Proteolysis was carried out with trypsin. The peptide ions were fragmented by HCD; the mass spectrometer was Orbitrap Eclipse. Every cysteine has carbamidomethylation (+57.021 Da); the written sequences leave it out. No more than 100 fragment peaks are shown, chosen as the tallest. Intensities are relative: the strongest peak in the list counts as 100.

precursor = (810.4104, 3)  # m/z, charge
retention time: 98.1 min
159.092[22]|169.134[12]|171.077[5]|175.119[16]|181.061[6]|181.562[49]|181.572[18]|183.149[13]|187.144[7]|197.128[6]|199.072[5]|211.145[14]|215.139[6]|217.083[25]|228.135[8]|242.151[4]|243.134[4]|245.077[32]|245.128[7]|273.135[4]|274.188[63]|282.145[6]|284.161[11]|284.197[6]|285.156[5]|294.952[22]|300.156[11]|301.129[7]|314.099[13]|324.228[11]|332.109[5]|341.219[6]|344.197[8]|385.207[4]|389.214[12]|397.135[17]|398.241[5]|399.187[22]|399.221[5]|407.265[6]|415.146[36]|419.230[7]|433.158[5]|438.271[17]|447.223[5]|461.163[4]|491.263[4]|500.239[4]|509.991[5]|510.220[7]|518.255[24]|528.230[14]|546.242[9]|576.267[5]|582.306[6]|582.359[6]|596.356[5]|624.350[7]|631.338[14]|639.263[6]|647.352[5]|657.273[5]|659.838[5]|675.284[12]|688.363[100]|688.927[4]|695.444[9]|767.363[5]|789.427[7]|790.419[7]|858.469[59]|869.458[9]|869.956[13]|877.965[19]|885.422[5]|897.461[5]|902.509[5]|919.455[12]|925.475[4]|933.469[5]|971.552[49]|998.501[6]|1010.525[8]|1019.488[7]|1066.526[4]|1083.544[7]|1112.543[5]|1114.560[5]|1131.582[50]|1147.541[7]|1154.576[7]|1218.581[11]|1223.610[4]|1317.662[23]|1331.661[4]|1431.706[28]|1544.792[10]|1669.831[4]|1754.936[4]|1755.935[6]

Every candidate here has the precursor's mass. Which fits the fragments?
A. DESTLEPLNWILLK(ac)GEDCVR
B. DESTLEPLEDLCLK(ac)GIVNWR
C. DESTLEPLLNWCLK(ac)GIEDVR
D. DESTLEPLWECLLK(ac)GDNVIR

C, namely DESTLEPLLNWCLK(ac)GIEDVR.

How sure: 99%
Labelled peaks: 159.09 [W immonium]; 175.12 [y1+]; 183.15 [int PL-CO]; 187.14 [int TL-CO]; 197.13 [int TL-H2O]; 211.15 [int PL]; 215.14 [int TL]; 217.08 [a2+]; 228.14 [int LN]; 243.13 [int LE]; 245.08 [b2+]; 273.14 [int NW-CO]; 274.19 [y2+]; 282.15 [int GIE-H2O]; 284.20 [int LK(ac)]; 300.16 [int GIE]; 301.13 [int NW]; 314.10 [b3-H2O+]; 324.23 [int PLL]; 332.11 [b3+]; 341.22 [int LLN]; 389.21 [y3+]; 415.15 [b4-H2O+]; 433.16 [b4+]; 438.27 [int PLLN]; 461.16 [int NWC]; 518.26 [y4+]; 528.23 [b5-H2O+]; 546.24 [b5+]; 624.35 [int PLLNW]; 631.34 [y5+]; 657.27 [b6-H2O+]; 675.28 [b6+]; 688.36 [y6+]; 858.47 [y7+]; 869.46 [y14-NH3++]; 869.96 [y14-NH3++ M+1]; 877.97 [y14++]; 885.42 [b8+]; 971.55 [y8+]; 998.50 [b9+]; 1112.54 [b10+]; 1114.56 [y9-NH3+]; 1131.58 [y9+]; 1317.66 [y10+]; 1431.71 [y11+]; 1544.79 [y12+]; 1754.94 [y14+]; 1755.94 [y14+ M+1]